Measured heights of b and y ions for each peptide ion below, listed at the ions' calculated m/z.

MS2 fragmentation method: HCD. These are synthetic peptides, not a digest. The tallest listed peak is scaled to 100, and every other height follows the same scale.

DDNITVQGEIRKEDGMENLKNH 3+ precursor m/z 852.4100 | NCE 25
156.077 (29) [y1]
270.120 (21) [y2]
345.104 (50) [b3]
458.188 (14) [b4]
559.236 (14) [b5]
792.402 (7) [y13²⁺]
807.392 (21) [b14²⁺]
885.425 (43) [y7]
942.446 (14) [y8]
949.463 (43) [y16²⁺]
998.997 (36) [y17²⁺]
1049.521 (100) [y18²⁺]
1143.555 (14) [b20²⁺]
1200.577 (7) [b21²⁺]

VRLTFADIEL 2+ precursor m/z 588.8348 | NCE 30
132.102 (17) [y1]
256.177 (2) [b2]
261.145 (7) [y2]
344.711 (2) [b6²⁺]
374.229 (1) [y3]
402.224 (11) [b7²⁺]
458.766 (2) [b8²⁺]
470.309 (3) [b4]
617.377 (5) [b5]
688.414 (9) [b6]
803.441 (100) [b7]
916.525 (40) [b8]
1045.568 (24) [b9]

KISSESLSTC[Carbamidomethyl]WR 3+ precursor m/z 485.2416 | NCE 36
175.119 (25) [y1]
242.186 (5) [b2]
261.118 (2) [y3²⁺]
311.642 (4) [y4²⁺]
329.218 (5) [b3]
361.198 (23) [y2]
416.250 (5) [b4]
521.229 (47) [y3]
545.293 (13) [b5]
622.277 (50) [y4]
632.325 (33) [b6]
709.309 (100) [y5]
745.409 (7) [b7]
822.393 (6) [y6]

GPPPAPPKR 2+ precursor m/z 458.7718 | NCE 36
155.081 (59) [b2]
175.119 (21) [y1]
252.134 (6) [b3]
381.735 (14) [y7²⁺]
497.319 (17) [y4]
665.409 (84) [y6]
762.462 (100) [y7]

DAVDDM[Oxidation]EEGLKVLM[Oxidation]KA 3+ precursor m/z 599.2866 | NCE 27
187.071 (42) [b2]
218.150 (8) [y2]
286.140 (11) [b3]
365.185 (4) [y3]
401.167 (2) [b4]
438.273 (2) [y8²⁺]
478.269 (5) [y4]
502.794 (2) [y9²⁺]
567.315 (4) [y10²⁺]
577.338 (4) [y5]
640.833 (9) [y11²⁺]
698.347 (25) [y12²⁺]
705.433 (3) [y6]
755.860 (100) [y13²⁺]
805.394 (38) [y14²⁺]
875.538 (4) [y8]
1004.581 (2) [y9]
1133.623 (2) [y10]

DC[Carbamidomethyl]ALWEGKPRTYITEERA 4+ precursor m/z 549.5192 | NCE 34
246.156 (9) [y2]
276.065 (40) [b2]
303.148 (4) [y5²⁺]
347.102 (19) [b3]
375.199 (35) [y3]
460.186 (5) [b4]
474.256 (2) [y12³⁺]
504.241 (20) [y4]
517.271 (6) [y13³⁺]
569.796 (4) [y9²⁺]
579.297 (52) [y14³⁺]
605.289 (36) [y5]
616.992 (31) [y15³⁺]
618.323 (77) [y10²⁺]
640.671 (32) [y16³⁺]
682.370 (10) [y11²⁺]
694.014 (3) [y17³⁺]
710.881 (95) [y12²⁺]
718.373 (5) [y6]
775.402 (100) [y13²⁺]
868.442 (67) [y14²⁺]
881.436 (3) [y7]
924.984 (7) [y15²⁺]

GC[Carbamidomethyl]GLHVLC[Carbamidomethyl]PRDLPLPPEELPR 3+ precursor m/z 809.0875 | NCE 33
175.119 (14) [y1]
218.059 (11) [b2]
272.172 (4) [y2]
275.081 (40) [b3]
370.701 (3) [y6²⁺]
385.256 (18) [y3]
419.227 (43) [y7²⁺]
514.298 (13) [y4]
525.224 (34) [b5]
624.292 (28) [b6]
633.298 (29) [b11²⁺]
689.840 (17) [b12²⁺]
737.376 (13) [b7]
738.366 (12) [b13²⁺]
740.394 (23) [y6]
764.928 (17) [y13²⁺]
794.908 (21) [b14²⁺]
837.446 (57) [y7]
844.943 (35) [y14²⁺]
897.407 (9) [b8]
901.485 (100) [y15²⁺]
950.531 (4) [y8]
951.019 (88) [y16²⁺]
956.482 (4) [b17²⁺]
1019.549 (83) [y17²⁺]
1021.003 (4) [b18²⁺]
1047.583 (26) [y9]
1076.091 (4) [y18²⁺]
1104.602 (22) [y19²⁺]
1160.667 (13) [y10]

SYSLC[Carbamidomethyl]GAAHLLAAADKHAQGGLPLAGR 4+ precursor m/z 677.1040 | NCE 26
175.119 (4) [y1]
251.103 (29) [b2]
257.161 (7) [y5²⁺]
338.135 (18) [b3]
451.219 (2) [b4]
513.314 (11) [y5]
538.802 (11) [y11²⁺]
602.849 (20) [y12²⁺]
632.690 (4) [y19³⁺]
656.369 (4) [y20³⁺]
680.048 (4) [y21³⁺]
695.881 (7) [y14²⁺]
699.055 (29) [y22³⁺]
731.400 (11) [y15²⁺]
740.441 (7) [y8]
752.399 (62) [y23³⁺]
766.918 (18) [y16²⁺]
790.094 (29) [y24³⁺]
819.104 (100) [y25³⁺]
823.460 (13) [y17²⁺]
868.500 (4) [y9]
880.002 (4) [y18²⁺]
939.537 (4) [y10]
948.532 (2) [y19²⁺]
1076.596 (2) [y11]
1184.637 (11) [y24²⁺]

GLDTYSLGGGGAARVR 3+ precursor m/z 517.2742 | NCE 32
171.113 (23) [b2]
175.119 (13) [y1]
274.187 (1) [y2]
286.140 (12) [b3]
372.217 (5) [y8²⁺]
387.187 (7) [b4]
400.728 (35) [y9²⁺]
457.270 (27) [y10²⁺]
500.786 (100) [y11²⁺]
582.318 (64) [y12²⁺]
632.841 (58) [y13²⁺]
690.355 (98) [y14²⁺]
800.449 (5) [y9]